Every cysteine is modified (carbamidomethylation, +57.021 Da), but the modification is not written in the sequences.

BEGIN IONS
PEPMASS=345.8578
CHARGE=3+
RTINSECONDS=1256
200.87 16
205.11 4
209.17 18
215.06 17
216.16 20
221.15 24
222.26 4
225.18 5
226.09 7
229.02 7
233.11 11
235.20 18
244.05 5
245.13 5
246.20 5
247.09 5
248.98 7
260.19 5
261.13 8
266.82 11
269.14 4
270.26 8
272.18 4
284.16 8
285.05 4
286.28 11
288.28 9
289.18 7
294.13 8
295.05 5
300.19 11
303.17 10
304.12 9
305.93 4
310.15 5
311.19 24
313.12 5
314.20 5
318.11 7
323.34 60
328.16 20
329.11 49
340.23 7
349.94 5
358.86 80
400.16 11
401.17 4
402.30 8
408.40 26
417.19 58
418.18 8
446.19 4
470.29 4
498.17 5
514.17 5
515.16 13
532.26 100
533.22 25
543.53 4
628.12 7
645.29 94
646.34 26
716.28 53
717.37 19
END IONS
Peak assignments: 303.17 (y2 +KR), 417.19 (y3 +N), 209.17 (y3^2), 532.26 (y4 +D), 266.82 (y4^2), 645.29 (y5 +L), 323.34 (y5^2), 716.28 (y6 +A), 358.86 (y6^2), 408.40 (y7^2 +V), 221.15 (b2 +GY), 400.16 (y3-NH3), 515.16 (y4-NH3), 418.18 (y3 isotope), 533.22 (y4 isotope), 646.34 (y5 isotope), 717.37 (y6 isotope)
Top hit: GYVALDNKR (confidence 99%)
Formula: C45H74N14O14; Mass error: +0.7 ppm; Bonds covered: 6 of 8; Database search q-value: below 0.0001; Organism: Bacillus subtilis; Residues whose order the peaks leave open: G1-Y2, K8-R9

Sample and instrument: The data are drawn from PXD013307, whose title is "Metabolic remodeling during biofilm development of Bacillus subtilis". The origin of the sample is Bacillus subtilis subsp. subtilis NCIB 3610 = ATCC 6051 = DSM 10. Sample details: strain: NCIB 3610; material: pellicle biofilm cells; time: 28 h. Enzyme: trypsin. Precursors were fragmented using HCD. Fragment tolerance: 0.5 m/z.